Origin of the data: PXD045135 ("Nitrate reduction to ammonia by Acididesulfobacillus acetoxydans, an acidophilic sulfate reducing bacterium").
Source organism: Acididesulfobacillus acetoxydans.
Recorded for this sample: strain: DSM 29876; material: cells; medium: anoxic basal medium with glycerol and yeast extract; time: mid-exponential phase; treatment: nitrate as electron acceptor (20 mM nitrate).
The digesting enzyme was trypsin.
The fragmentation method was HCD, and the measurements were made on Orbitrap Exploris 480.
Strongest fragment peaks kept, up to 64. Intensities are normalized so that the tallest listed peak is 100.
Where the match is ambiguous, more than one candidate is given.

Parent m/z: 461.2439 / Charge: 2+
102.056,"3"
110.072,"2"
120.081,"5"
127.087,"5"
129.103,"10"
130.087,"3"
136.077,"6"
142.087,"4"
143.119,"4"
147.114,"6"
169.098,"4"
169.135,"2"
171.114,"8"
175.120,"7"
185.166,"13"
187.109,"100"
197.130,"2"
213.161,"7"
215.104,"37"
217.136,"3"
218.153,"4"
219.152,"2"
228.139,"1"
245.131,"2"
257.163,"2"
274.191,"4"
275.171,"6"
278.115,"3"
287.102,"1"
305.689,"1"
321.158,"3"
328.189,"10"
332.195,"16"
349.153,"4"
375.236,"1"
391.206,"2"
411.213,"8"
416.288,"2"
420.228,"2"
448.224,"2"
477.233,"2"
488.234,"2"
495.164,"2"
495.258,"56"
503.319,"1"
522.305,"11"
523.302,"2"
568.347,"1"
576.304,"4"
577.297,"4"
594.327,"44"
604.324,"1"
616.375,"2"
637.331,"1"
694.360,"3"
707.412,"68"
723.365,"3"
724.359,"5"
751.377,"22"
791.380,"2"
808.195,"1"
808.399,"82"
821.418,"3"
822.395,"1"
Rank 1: IGGGDFTVR
Probability correct: 99%
Monoisotopic mass: 920.4716 Da; Mass error: +1.8 ppm; Matched intensity: 24%; Cleavages seen: 8 of 8; Protein match: Methyl-accepting chemotaxis protein (MCP) signalling domain (DEACI_1067, A0A8S0WM98); Residues: 319-327; Measured neutral mass: 920.473 Da; Residues whose order the peaks leave open: none
Assignments: 175.120 [y1] | 274.191 [y2] | 375.236 [y3] | 522.305 [y4] | 637.331 [y5] | 694.360 [y6] | 751.377 [y7] | 808.399 [y8] | 171.114 [b2] | 257.163 [y2-NH3] | 143.119 [a2] | 287.102 [internal-GGGD] | 120.081 [imm(F)]
Another precursor seems to contribute: DVLVYGGAK (2+, m/z 461.26): 147.114 [y1] | 215.104 [b2] | 275.171 [y3] | 328.189 [b3] | 332.195 [y4] | 495.258 [y5] | 594.327 [y6] | 707.412 [y7]